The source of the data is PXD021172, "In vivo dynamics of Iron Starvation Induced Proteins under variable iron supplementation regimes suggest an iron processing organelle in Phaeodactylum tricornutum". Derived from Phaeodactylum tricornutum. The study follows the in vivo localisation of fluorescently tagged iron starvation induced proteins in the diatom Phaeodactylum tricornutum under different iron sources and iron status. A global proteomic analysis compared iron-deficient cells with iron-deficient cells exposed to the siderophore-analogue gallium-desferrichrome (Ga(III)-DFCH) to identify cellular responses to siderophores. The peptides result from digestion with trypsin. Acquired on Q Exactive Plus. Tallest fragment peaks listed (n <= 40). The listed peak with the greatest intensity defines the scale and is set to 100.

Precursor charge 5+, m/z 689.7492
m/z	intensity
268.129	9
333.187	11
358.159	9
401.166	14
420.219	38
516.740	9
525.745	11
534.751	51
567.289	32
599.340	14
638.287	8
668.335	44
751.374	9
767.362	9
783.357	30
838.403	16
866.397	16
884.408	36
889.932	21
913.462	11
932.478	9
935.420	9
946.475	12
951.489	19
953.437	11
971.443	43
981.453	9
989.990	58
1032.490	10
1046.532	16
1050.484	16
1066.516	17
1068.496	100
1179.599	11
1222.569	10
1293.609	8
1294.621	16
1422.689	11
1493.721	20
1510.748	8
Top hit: TVVTDHNAIDLDQAKIEDLLATPSTDTFSSAR (confidence 0.99)
Modified residues: none; Molecular formula: C147H238N40O55; Calculated monoisotopic mass: 3443.7056 Da; Intensity explained: 83%; Bond coverage: 19 of 31; Protein match: Iron starvation induced protein (ISIP2A, B7FYL2); Measured neutral mass: 3443.710 Da; Residues whose order the peaks leave open: T1-N7, K15-E17, L20-T22, S30-R32
Fragment ions:
1068.496 → y10
989.990 → b18++
534.751 → y10++
668.335 → y6
971.443 → y9
420.219 → y4
884.408 → y8
567.289 → y5
783.357 → y7
1493.721 → b14
951.489 → b9
1066.516 → b10
1050.484 → y10-H2O
866.397 → y8-H2O
1294.621 → b12
1046.532 → b19++
838.403 → b8
401.166 → internal PSTD
525.745 → y10-H2O++
333.187 → y3
1179.599 → b11
953.437 → y9-H2O
1422.689 → b13
1222.569 → y12-H2O
932.478 → b17++
767.362 → b7
358.159 → internal IED